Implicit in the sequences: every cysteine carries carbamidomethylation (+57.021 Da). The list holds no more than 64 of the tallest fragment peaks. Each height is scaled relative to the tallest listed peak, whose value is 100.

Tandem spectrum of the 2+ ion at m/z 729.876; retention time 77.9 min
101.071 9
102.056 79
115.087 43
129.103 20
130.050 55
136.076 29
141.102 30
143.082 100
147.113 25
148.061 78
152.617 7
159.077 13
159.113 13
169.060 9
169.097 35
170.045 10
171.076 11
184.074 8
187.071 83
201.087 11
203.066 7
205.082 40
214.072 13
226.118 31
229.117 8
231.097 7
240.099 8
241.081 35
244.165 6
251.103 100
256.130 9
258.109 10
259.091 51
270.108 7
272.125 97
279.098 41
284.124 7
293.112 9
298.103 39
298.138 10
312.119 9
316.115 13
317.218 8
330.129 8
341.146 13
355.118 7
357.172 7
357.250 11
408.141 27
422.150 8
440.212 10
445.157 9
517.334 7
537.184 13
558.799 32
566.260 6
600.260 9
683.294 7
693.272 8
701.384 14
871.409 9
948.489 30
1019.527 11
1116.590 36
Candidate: AAEAPASSEQTVAVK
How sure: very high
Modifications: none; Elemental formula: C61H103N17O24; Calculated monoisotopic mass: 1457.7362 Da; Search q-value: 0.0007
Ion assignments:
101.071 9 Q immonium
102.056 79 E immonium
115.087 43 a2
129.103 20 y1-H2O
130.050 55 unknown
136.076 29 unknown
141.102 30 unknown
143.082 100 b2
147.113 25 y1
148.061 78 unknown
152.617 7 unknown
159.077 13 unknown
159.113 13 unknown
169.060 9 unknown
169.097 35 unknown
170.045 10 unknown
171.076 11 unknown
184.074 8 unknown
187.071 83 unknown
201.087 11 unknown
203.066 7 unknown
205.082 40 unknown
214.072 13 unknown
226.118 31 unknown
229.117 8 unknown
231.097 7 unknown
240.099 8 unknown
241.081 35 unknown
244.165 6 unknown
251.103 100 unknown
256.130 9 internal PAS
258.109 10 unknown
259.091 51 unknown
270.108 7 unknown
272.125 97 b3
279.098 41 unknown
284.124 7 unknown
293.112 9 unknown
298.103 39 unknown
298.138 10 internal EAP
312.119 9 unknown
316.115 13 unknown
317.218 8 y3
330.129 8 unknown
341.146 13 unknown
355.118 7 unknown
357.172 7 unknown
357.250 11 unknown
408.141 27 unknown
422.150 8 unknown
440.212 10 b5
445.157 9 unknown
517.334 7 y5
537.184 13 unknown
558.799 32 y11++
566.260 6 unknown
600.260 9 internal PASSEQ
683.294 7 unknown
693.272 8 unknown
701.384 14 unknown
871.409 9 unknown
948.489 30 y9
1019.527 11 y10
1116.590 36 y11

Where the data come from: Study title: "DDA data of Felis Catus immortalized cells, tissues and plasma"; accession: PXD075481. Derived from Felis catus. Proteins were cut into peptides with trypsin. Spectra were recorded on Q Exactive HF using HCD fragmentation.